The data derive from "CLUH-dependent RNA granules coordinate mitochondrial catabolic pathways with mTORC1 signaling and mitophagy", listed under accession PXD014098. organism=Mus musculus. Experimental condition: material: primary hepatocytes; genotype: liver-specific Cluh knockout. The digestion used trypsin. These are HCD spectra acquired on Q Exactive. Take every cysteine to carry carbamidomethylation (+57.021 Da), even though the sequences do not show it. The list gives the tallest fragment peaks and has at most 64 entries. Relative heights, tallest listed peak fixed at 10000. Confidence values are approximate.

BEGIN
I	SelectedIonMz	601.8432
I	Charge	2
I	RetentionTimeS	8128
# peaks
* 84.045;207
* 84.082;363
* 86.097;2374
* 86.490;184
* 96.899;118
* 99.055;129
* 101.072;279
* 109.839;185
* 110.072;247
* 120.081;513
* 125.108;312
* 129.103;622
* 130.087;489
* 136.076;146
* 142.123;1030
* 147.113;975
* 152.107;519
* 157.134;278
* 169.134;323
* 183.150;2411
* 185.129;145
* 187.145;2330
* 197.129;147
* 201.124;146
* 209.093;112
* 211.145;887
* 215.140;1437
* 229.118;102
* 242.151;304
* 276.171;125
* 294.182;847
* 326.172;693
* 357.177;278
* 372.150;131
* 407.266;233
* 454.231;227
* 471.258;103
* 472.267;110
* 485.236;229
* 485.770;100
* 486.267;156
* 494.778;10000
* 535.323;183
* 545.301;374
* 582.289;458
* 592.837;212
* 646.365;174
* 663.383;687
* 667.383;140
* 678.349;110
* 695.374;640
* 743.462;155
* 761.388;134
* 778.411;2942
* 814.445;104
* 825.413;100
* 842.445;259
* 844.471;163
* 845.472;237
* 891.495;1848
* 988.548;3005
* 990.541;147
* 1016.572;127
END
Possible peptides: {"LTPLDQQLFK": "99%"}
Share of listed intensity explained: 87%; Cleavages seen: 9 of 9; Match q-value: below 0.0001; Protein: Glycine N-acyltransferase-like protein Keg1 (Keg1, Q9DCY0); Residues: 159-168; Species: Mus musculus; Observed mass: 1201.672 Da; Order taken from the database: none
Assignments: 84.045: imm(Q-NH3); 84.082: imm(K-NH3); 86.097: imm(L/I); 101.072: imm(Q); 120.081: imm(F); 129.103: y1-H2O; 130.087: y1-NH3; 147.113: y1; 183.150: PL-CO internal; 187.145: a2; 197.129: b2-H2O; 201.124: LD-CO internal; 211.145: PL internal; 215.140: b2; 229.118: LD internal; 242.151: QL internal; 276.171: y2-H2O; 294.182: y2; 326.172: PLD internal; 357.177: LDQ internal; 372.150: DQQ internal; 407.266: y3; 454.231: PLDQ internal; 485.236: LDQQ internal; 485.770: y8-H2O^2; 486.267: y8-NH3^2; 494.778: y8^2; 535.323: y4; 545.301: y9^2; 582.289: PLDQQ internal; 592.837: prec-H2O^2; 663.383: y5; 695.374: PLDQQL internal; 761.388: y6-NH3; 778.411: y6; 891.495: y7; 988.548: y8